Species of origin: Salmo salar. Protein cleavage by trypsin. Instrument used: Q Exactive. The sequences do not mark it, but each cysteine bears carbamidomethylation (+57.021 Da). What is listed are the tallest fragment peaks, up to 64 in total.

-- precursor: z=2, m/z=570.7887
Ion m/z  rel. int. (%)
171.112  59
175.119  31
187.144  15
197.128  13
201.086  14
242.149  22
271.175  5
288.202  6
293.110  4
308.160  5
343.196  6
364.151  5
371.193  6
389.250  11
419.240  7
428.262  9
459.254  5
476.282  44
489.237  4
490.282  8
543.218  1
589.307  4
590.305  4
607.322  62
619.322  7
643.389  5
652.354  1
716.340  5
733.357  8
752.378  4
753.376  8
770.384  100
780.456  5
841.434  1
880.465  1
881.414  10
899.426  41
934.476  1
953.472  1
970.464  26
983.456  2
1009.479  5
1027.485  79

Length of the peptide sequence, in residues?
Residue count: 10.

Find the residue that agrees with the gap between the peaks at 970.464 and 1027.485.
Subtraction gives 57.021, which matches the residue mass of glycine (G) (57.021).

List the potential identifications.
#1 LGAEYMSTIR, 0.99

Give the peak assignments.
| m/z | ion |
|---|---|
| 171.112 | b2 |
| 175.119 | y1 |
| 201.086 | internal AE |
| 242.149 | b3 |
| 271.175 | y2-NH3 |
| 288.202 | y2 |
| 293.110 | internal EY |
| 343.196 | a4 |
| 364.151 | internal AEY |
| 371.193 | b4 |
| 389.250 | y3 |
| 459.254 | y4-NH3 |
| 476.282 | y4 |
| 589.307 | y5-H2O |
| 607.322 | y5 |
| 752.378 | y6-H2O |
| 770.384 | y6 |
| 881.414 | y7-H2O |
| 899.426 | y7 |
| 970.464 | y8 |
| 1009.479 | y9-H2O |
| 1027.485 | y9 |

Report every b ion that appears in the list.
b2, b3 and b4.

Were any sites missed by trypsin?
None were missed.

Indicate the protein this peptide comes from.
Serotransferrin-1 (tf1, P80426), residues 316 to 325 (other genes whose proteins hold it: 4).